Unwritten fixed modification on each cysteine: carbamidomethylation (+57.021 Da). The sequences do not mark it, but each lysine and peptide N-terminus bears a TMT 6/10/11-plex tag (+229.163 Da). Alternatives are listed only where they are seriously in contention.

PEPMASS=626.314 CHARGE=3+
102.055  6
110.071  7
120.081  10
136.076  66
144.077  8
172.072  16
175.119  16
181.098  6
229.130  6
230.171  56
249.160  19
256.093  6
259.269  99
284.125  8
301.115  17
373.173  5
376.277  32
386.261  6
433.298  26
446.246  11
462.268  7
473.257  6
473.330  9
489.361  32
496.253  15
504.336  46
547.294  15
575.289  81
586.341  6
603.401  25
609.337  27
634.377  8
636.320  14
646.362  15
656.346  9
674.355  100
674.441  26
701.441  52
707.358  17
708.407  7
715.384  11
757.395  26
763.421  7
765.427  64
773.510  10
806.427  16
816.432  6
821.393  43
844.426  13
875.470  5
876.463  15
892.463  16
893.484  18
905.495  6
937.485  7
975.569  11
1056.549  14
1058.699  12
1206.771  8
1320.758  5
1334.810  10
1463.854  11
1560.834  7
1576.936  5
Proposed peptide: SEEVM(+15.99)YQGVLSYAR (confidence 99%)
Molecular formula: C79[13C]4H130N19[15N]O27S; Matched intensity: 48%; Bonds covered: 10 of 13; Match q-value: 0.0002; Neutral mass: 1875.920 Da
Marked peaks:
102.055  6 "Imm-E"
110.071  7 "?"
120.081  10 "?"
136.076  66 "Imm-Y"
144.077  8 "?"
172.072  16 "?"
175.119  16 "y1+"
181.098  6 "?"
229.130  6 "y2-NH3+"
230.171  56 "tag ion"
249.160  19 "?"
256.093  6 "?"
259.269  99 "?"
284.125  8 "?"
301.115  17 "?"
373.173  5 "?"
376.277  32 "?"
386.261  6 "?"
433.298  26 "?"
446.246  11 "b2+"
462.268  7 "?"
473.257  6 "?"
473.330  9 "?"
489.361  32 "?"
496.253  15 "y4+"
504.336  46 "?"
547.294  15 "a3+"
575.289  81 "b3+"
586.341  6 "?"
603.401  25 "?"
609.337  27 "y5+"
634.377  8 "?"
636.320  14 "?"
646.362  15 "a4+"
656.346  9 "b4-H2O+"
674.355  100 "b4+"
674.441  26 "?"
701.441  52 "?"
707.358  17 "?"
708.407  7 "y6+"
715.384  11 "?"
757.395  26 "b5-CH4SO+"
763.421  7 "?"
765.427  64 "y7+"
773.510  10 "?"
806.427  16 "?"
816.432  6 "?"
821.393  43 "b5+"
844.426  13 "?"
875.470  5 "y8-H2O+"
876.463  15 "y8-NH3+"
892.463  16 "?"
893.484  18 "y8+"
905.495  6 "?"
937.485  7 "?"
975.569  11 "?"
1056.549  14 "y9+"
1058.699  12 "?"
1206.771  8 "?"
1320.758  5 "?"
1334.810  10 "?"
1463.854  11 "?"
1560.834  7 "?"
1576.936  5 "?"

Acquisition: Sample origin: Bacillus subtilis PY79. Conditions of this sample: strain: PY79; material: mature spores; extract: high pH reversed-phase peptide fraction; fraction: 2. The peptides result from digestion with trypsin. Note that the instrument was Orbitrap Fusion.